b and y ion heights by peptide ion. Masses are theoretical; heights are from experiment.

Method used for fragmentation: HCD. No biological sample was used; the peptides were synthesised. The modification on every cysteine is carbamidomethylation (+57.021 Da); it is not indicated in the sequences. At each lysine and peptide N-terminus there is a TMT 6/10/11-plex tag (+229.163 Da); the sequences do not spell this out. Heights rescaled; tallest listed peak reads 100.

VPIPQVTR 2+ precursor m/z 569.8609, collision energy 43
	productMz=175.119 | i=34 | label=y1
	productMz=276.167 | i=7 | label=y2
	productMz=300.677 | i=2 | label=y5(2+)
	productMz=329.239 | i=70 | label=b1
	productMz=375.235 | i=6 | label=y3
	productMz=426.291 | i=9 | label=b2
	productMz=503.294 | i=2 | label=y4
	productMz=539.375 | i=54 | label=b3
	productMz=600.346 | i=33 | label=y5
	productMz=713.430 | i=3 | label=y6
	productMz=764.487 | i=10 | label=b5
	productMz=810.483 | i=100 | label=y7
	productMz=863.555 | i=2 | label=b6

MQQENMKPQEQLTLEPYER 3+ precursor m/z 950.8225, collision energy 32
	productMz=175.119 | i=40 | label=y1
	productMz=361.211 | i=20 | label=b1
	productMz=489.269 | i=10 | label=b2
	productMz=564.278 | i=70 | label=y4
	productMz=674.859 | i=100 | label=b7(2+)
	productMz=746.370 | i=10 | label=b4
	productMz=787.415 | i=20 | label=b9(2+)
	productMz=806.404 | i=10 | label=y6
	productMz=851.936 | i=20 | label=b10(2+)
	productMz=860.413 | i=10 | label=b5
	productMz=907.452 | i=20 | label=y7
	productMz=915.966 | i=30 | label=b11(2+)
	productMz=930.507 | i=20 | label=y13(2+)
	productMz=972.508 | i=20 | label=b12(2+)
	productMz=991.454 | i=10 | label=b6
	productMz=1020.536 | i=10 | label=y8
	productMz=1023.032 | i=20 | label=b13(2+)
	productMz=1053.049 | i=10 | label=y15(2+)
	productMz=1079.574 | i=10 | label=b14(2+)
	productMz=1144.095 | i=50 | label=b15(2+)
	productMz=1148.595 | i=10 | label=y9
	productMz=1277.637 | i=10 | label=y10
	productMz=1338.674 | i=20 | label=b18(2+)
	productMz=1502.749 | i=50 | label=y12

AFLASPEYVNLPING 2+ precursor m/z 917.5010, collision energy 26
	productMz=190.082 | i=10 | label=y2
	productMz=301.207 | i=2 | label=b1
	productMz=303.166 | i=3 | label=y3
	productMz=400.219 | i=100 | label=y4
	productMz=513.303 | i=9 | label=y5
	productMz=561.360 | i=4 | label=b3
	productMz=627.346 | i=3 | label=y6
	productMz=632.397 | i=8 | label=b4
	productMz=719.429 | i=22 | label=b5
	productMz=945.524 | i=15 | label=b7
	productMz=1108.588 | i=13 | label=b8
	productMz=1207.656 | i=14 | label=b9
	productMz=1321.699 | i=20 | label=b10
	productMz=1434.783 | i=50 | label=b11

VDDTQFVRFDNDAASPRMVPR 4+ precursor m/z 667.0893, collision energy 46
	productMz=175.119 | i=80 | label=y1
	productMz=272.172 | i=60 | label=y2
	productMz=329.239 | i=30 | label=b1
	productMz=371.240 | i=19 | label=y3
	productMz=378.221 | i=16 | label=y6(2+)
	productMz=421.737 | i=6 | label=y7(2+)
	productMz=444.266 | i=51 | label=b2
	productMz=457.255 | i=5 | label=y8(2+)
	productMz=492.774 | i=64 | label=y9(2+)
	productMz=502.281 | i=41 | label=y4
	productMz=550.287 | i=3 | label=y10(2+)
	productMz=559.292 | i=100 | label=b3
	productMz=595.822 | i=5 | label=b8(2+)
	productMz=607.309 | i=17 | label=y11(2+)
	productMz=660.340 | i=27 | label=b4
	productMz=664.822 | i=6 | label=y12(2+)
	productMz=669.356 | i=2 | label=b9(2+)
	productMz=703.022 | i=2 | label=y18(3+)
	productMz=722.026 | i=3 | label=b17(3+)
	productMz=726.870 | i=19 | label=b10(2+)
	productMz=741.364 | i=2 | label=y19(3+)
	productMz=755.435 | i=2 | label=y6
	productMz=783.891 | i=10 | label=b11(2+)
	productMz=788.399 | i=33 | label=b5
	productMz=841.405 | i=37 | label=b12(2+)
	productMz=876.923 | i=4 | label=b13(2+)
	productMz=912.442 | i=2 | label=b14(2+)
	productMz=935.467 | i=9 | label=b6
	productMz=1034.536 | i=4 | label=b7
	productMz=1082.535 | i=3 | label=b17(2+)

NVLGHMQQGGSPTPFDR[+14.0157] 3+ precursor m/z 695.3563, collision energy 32
	productMz=189.135 | i=73 | label=y1
	productMz=304.162 | i=2 | label=y2
	productMz=344.213 | i=5 | label=b1
	productMz=373.695 | i=5 | label=y6(2+)
	productMz=375.727 | i=100 | label=b5(2+)
	productMz=441.247 | i=36 | label=b6(2+)
	productMz=443.282 | i=7 | label=b2
	productMz=505.276 | i=71 | label=b7(2+)
	productMz=548.283 | i=17 | label=y4
	productMz=556.366 | i=17 | label=b3
	productMz=569.305 | i=41 | label=b8(2+)
	productMz=597.816 | i=19 | label=b9(2+)
	productMz=613.387 | i=53 | label=b4
	productMz=626.327 | i=20 | label=b10(2+)
	productMz=649.330 | i=5 | label=y5
	productMz=669.843 | i=20 | label=b11(2+)
	productMz=746.383 | i=59 | label=y6
	productMz=750.446 | i=38 | label=b5
	productMz=768.893 | i=5 | label=b13(2+)
	productMz=833.415 | i=12 | label=y7
	productMz=881.486 | i=27 | label=b6
	productMz=890.437 | i=17 | label=y8
	productMz=947.458 | i=55 | label=y9
	productMz=948.467 | i=21 | label=b16(2+)
	productMz=1009.545 | i=6 | label=b7
	productMz=1075.517 | i=25 | label=y10
	productMz=1203.575 | i=11 | label=y11
	productMz=1334.616 | i=4 | label=y12

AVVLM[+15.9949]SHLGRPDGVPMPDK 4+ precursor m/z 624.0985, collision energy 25
	productMz=294.681 | i=43 | label=y3(2+)
	productMz=376.276 | i=14 | label=y1
	productMz=408.728 | i=29 | label=y5(2+)
	productMz=491.303 | i=7 | label=y2
	productMz=507.952 | i=7 | label=b12(3+)
	productMz=559.982 | i=36 | label=b14(3+)
	productMz=588.355 | i=100 | label=y3
	productMz=592.333 | i=29 | label=b15(3+)
	productMz=636.013 | i=57 | label=b16(3+)
	productMz=699.374 | i=7 | label=y11(2+)
	productMz=719.396 | i=7 | label=y4
	productMz=816.449 | i=7 | label=y5
	productMz=839.469 | i=86 | label=b14(2+)
	productMz=953.516 | i=21 | label=b16(2+)

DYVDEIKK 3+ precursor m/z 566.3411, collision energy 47
	productMz=345.197 | i=100 | label=b1
	productMz=367.270 | i=4 | label=y2(2+)
	productMz=376.276 | i=61 | label=y1
	productMz=423.812 | i=7 | label=y3(2+)
	productMz=488.334 | i=22 | label=y4(2+)
	productMz=508.260 | i=53 | label=b2
	productMz=545.847 | i=7 | label=y5(2+)
	productMz=595.381 | i=4 | label=y6(2+)
	productMz=607.329 | i=24 | label=b3
	productMz=676.913 | i=6 | label=y7(2+)
	productMz=722.356 | i=73 | label=b4
	productMz=733.534 | i=5 | label=y2
	productMz=851.398 | i=43 | label=b5
	productMz=964.482 | i=10 | label=b6
	productMz=975.660 | i=3 | label=y4
	productMz=1090.687 | i=5 | label=y5

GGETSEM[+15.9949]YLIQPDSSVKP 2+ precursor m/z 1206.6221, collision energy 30
	productMz=473.256 | i=12 | label=b3
	productMz=473.328 | i=42 | label=y2
	productMz=572.397 | i=7 | label=y3
	productMz=574.303 | i=8 | label=b4
	productMz=659.429 | i=6 | label=y4
	productMz=661.335 | i=5 | label=b5
	productMz=746.461 | i=43 | label=y5
	productMz=790.378 | i=17 | label=b6
	productMz=861.488 | i=4 | label=y6
	productMz=937.413 | i=10 | label=b7
	productMz=958.541 | i=85 | label=y7
	productMz=1086.599 | i=33 | label=y8
	productMz=1100.477 | i=13 | label=b8
	productMz=1149.090 | i=100 | label=b17(2+)
	productMz=1199.683 | i=17 | label=y9
	productMz=1213.561 | i=21 | label=b9
	productMz=1312.767 | i=11 | label=y10
	productMz=1326.645 | i=29 | label=b10
	productMz=1454.703 | i=29 | label=b11
	productMz=1475.831 | i=4 | label=y11
	productMz=1666.783 | i=7 | label=b13

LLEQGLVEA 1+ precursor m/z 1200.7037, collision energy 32
	productMz=318.166 | i=1 | label=y3
	productMz=343.254 | i=64 | label=b1
	productMz=456.338 | i=57 | label=b2
	productMz=585.381 | i=86 | label=b3
	productMz=616.330 | i=2 | label=y6
	productMz=713.440 | i=60 | label=b4
	productMz=770.461 | i=80 | label=b5
	productMz=883.545 | i=100 | label=b6
	productMz=982.613 | i=60 | label=b7
	productMz=1111.656 | i=36 | label=b8

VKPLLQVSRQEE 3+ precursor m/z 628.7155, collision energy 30
	productMz=148.060 | i=8 | label=y1
	productMz=329.239 | i=24 | label=b1
	productMz=343.752 | i=100 | label=b2(2+)
	productMz=448.820 | i=50 | label=b4(2+)
	productMz=505.362 | i=64 | label=b5(2+)
	productMz=561.263 | i=6 | label=y4
	productMz=569.392 | i=70 | label=b6(2+)
	productMz=599.825 | i=7 | label=y10(2+)
	productMz=618.926 | i=58 | label=b7(2+)
	productMz=648.295 | i=27 | label=y5
	productMz=662.442 | i=22 | label=b8(2+)
	productMz=740.492 | i=19 | label=b9(2+)
	productMz=747.363 | i=22 | label=y6
	productMz=778.454 | i=33 | label=y11(2+)
	productMz=875.422 | i=24 | label=y7
	productMz=988.506 | i=11 | label=y8
	productMz=1198.643 | i=16 | label=y10

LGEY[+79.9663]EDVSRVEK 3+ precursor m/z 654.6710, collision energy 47
	productMz=343.254 | i=77 | label=b1
	productMz=376.276 | i=94 | label=y1
	productMz=380.748 | i=13 | label=y4(2+)
	productMz=400.276 | i=41 | label=b2
	productMz=424.264 | i=15 | label=y5(2+)
	productMz=473.798 | i=83 | label=y6(2+)
	productMz=505.318 | i=98 | label=y2
	productMz=529.318 | i=100 | label=b3
	productMz=531.311 | i=17 | label=y7(2+)
	productMz=595.833 | i=3 | label=y8(2+)
	productMz=604.387 | i=65 | label=y3
	productMz=810.379 | i=9 | label=y11(2+)
	productMz=901.391 | i=19 | label=b5
	productMz=1016.418 | i=53 | label=b6
	productMz=1115.486 | i=4 | label=b7

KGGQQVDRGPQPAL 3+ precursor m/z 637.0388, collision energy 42
	productMz=132.102 | i=13 | label=y1
	productMz=203.139 | i=30 | label=y2
	productMz=294.218 | i=15 | label=b1(2+)
	productMz=300.192 | i=95 | label=y3
	productMz=322.728 | i=11 | label=b2(2+)
	productMz=351.239 | i=19 | label=b3(2+)
	productMz=415.268 | i=43 | label=b4(2+)
	productMz=428.250 | i=3 | label=y4
	productMz=479.298 | i=85 | label=b5(2+)
	productMz=525.303 | i=4 | label=y5
	productMz=528.832 | i=33 | label=b6(2+)
	productMz=582.325 | i=4 | label=y6
	productMz=586.345 | i=100 | label=b7(2+)
	productMz=587.428 | i=9 | label=b1
	productMz=664.396 | i=16 | label=b8(2+)
	productMz=692.907 | i=6 | label=b9(2+)
	productMz=701.471 | i=6 | label=b3
	productMz=738.426 | i=48 | label=y7
	productMz=741.433 | i=18 | label=b10(2+)
	productMz=805.462 | i=27 | label=b11(2+)
	productMz=829.530 | i=6 | label=b4
	productMz=853.453 | i=13 | label=y8
	productMz=853.989 | i=4 | label=b12(2+)
	productMz=952.521 | i=9 | label=y9
	productMz=957.588 | i=6 | label=b5
	productMz=1080.580 | i=8 | label=y10
	productMz=1171.684 | i=9 | label=b7
	productMz=1322.681 | i=11 | label=y13

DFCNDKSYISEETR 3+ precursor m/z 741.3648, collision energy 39
	productMz=175.119 | i=48 | label=y1
	productMz=276.167 | i=100 | label=y2
	productMz=345.197 | i=51 | label=b1
	productMz=405.209 | i=16 | label=y3
	productMz=492.266 | i=11 | label=b2
	productMz=534.252 | i=5 | label=y4
	productMz=619.816 | i=6 | label=b6(2+)
	productMz=621.284 | i=11 | label=y5
	productMz=652.296 | i=6 | label=b3
	productMz=663.332 | i=11 | label=b7(2+)
	productMz=671.364 | i=17 | label=y9(2+)
	productMz=728.878 | i=1 | label=y10(2+)
	productMz=734.368 | i=5 | label=y6
	productMz=744.863 | i=10 | label=b8(2+)
	productMz=766.339 | i=4 | label=b4
	productMz=785.899 | i=1 | label=y11(2+)
	productMz=801.405 | i=3 | label=b9(2+)
	productMz=844.921 | i=2 | label=b10(2+)
	productMz=881.366 | i=19 | label=b5
	productMz=897.431 | i=4 | label=y7
	productMz=909.443 | i=3 | label=b11(2+)
	productMz=939.449 | i=3 | label=y13(2+)
	productMz=973.964 | i=2 | label=b12(2+)
	productMz=984.463 | i=5 | label=y8
	productMz=1024.488 | i=4 | label=b13(2+)